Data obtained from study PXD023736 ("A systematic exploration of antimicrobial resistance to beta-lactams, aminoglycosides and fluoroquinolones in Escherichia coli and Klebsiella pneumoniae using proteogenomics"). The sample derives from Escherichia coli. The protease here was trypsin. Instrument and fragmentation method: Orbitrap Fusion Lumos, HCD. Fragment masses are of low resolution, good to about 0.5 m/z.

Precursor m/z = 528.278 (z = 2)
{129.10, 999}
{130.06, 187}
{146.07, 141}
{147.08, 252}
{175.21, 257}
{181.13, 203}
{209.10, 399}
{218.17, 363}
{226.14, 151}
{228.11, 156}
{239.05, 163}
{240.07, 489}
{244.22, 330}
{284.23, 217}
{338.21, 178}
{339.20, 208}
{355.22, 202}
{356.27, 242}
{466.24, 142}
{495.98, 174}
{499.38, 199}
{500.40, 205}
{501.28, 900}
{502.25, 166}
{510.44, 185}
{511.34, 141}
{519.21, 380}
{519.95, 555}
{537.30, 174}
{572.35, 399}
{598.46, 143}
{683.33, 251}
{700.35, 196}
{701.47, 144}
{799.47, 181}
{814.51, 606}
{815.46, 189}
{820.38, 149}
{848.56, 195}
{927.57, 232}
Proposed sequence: QQVQAPGEAK (confident)
Modifications: none | Molecular formula: C44H74N14O16 | Calculated mass: 1054.5407 Da | Explained intensity: 55% | Bond coverage: 7 of 9 | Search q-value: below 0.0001 | Measured neutral mass: 1054.541 Da | Residues whose order the peaks leave open: P6-E8
Peak annotations:
{129.10, 999} (y1-H2O)
{130.06, 187} (none)
{146.07, 141} (none)
{147.08, 252} (y1)
{175.21, 257} (none)
{181.13, 203} (none)
{209.10, 399} (none)
{218.17, 363} (y2)
{226.14, 151} (none)
{228.11, 156} (none)
{239.05, 163} (b2-H2O)
{240.07, 489} (b2-NH3)
{244.22, 330} (none)
{284.23, 217} (none)
{338.21, 178} (b3-H2O)
{339.20, 208} (b3-NH3)
{355.22, 202} (none)
{356.27, 242} (b3)
{466.24, 142} (b4-H2O)
{495.98, 174} (none)
{499.38, 199} (none)
{500.40, 205} (none)
{501.28, 900} (y5)
{502.25, 166} (y5 13C)
{510.44, 185} (none)
{511.34, 141} (none)
{519.21, 380} (precursor-H2O++)
{519.95, 555} (none)
{537.30, 174} (b5-H2O)
{572.35, 399} (y6)
{598.46, 143} (none)
{683.33, 251} (y7-NH3)
{700.35, 196} (y7)
{701.47, 144} (none)
{799.47, 181} (y8)
{814.51, 606} (none)
{815.46, 189} (none)
{820.38, 149} (b8-H2O)
{848.56, 195} (none)
{927.57, 232} (y9)